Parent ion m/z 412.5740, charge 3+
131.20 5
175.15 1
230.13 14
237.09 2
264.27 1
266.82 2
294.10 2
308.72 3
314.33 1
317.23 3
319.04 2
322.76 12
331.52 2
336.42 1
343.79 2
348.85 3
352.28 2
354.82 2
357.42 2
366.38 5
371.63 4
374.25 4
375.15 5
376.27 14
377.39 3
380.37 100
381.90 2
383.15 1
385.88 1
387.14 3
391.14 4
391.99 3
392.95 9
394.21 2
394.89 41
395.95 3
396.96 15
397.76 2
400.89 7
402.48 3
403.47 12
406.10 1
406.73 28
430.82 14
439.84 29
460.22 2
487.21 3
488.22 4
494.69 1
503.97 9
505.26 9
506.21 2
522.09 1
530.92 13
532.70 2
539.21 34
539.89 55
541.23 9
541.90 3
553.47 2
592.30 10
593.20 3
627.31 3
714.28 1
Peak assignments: 376.27 [y1 +K(+229.16)], 505.26 [y2 +E], 592.30 [y3 +S], 317.23 [b1 +(+229.16)-S], 374.25 [b2 +G], 322.76 [b4^2 +NR], 430.82 [b6^2 +SE], 487.21 [y2-H2O], 627.31 [b4-NH3], 406.73 [parent-H2O^3], 377.39 [y1+i], 506.21 [y2+i], 593.20 [y3+i]
Top candidate: (+229.16)-SGNRSEK(+229.16)
How sure: high, 99%
Runners-up: none
Modified residues: a TMT 6/10/11-plex tag on the N-terminus and a TMT 6/10/11-plex tag on K7; Chemical formula: C45[13C]8H92N14[15N]2O17; Monoisotopic mass: 1234.7035 Da; Precursor error: -2.7 ppm; Share of listed intensity explained: 20%; Bonds covered: 5 of 6; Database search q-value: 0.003; Protein's organism: Rattus norvegicus; Precursor neutral mass: 1234.700 Da; Order not fixed by the main ion series: N3-R4

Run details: The biological material was derived from Rattus norvegicus. Liver homogenised, or plasma depleted of six abundant proteins; SDS denaturation, TCEP/iodoacetamide, acetone precipitation, trypsin/LysC digest, TMT labelling, high-pH reversed-phase fractionation into 8 fractions; nanoLC C18 75 cm, Orbitrap Fusion Lumos SPS-MS3. Recorded for this sample: strain: Han Wistar (RjHan:WI); time: 12 weeks on diet; diet: CDAA and CSAA animals mixed in one TMT plex. Protein cleavage by trypsin. The instrument was Orbitrap Fusion Lumos, and the fragmentation method was CID. Expect fragment mass errors of up to 0.5 m/z.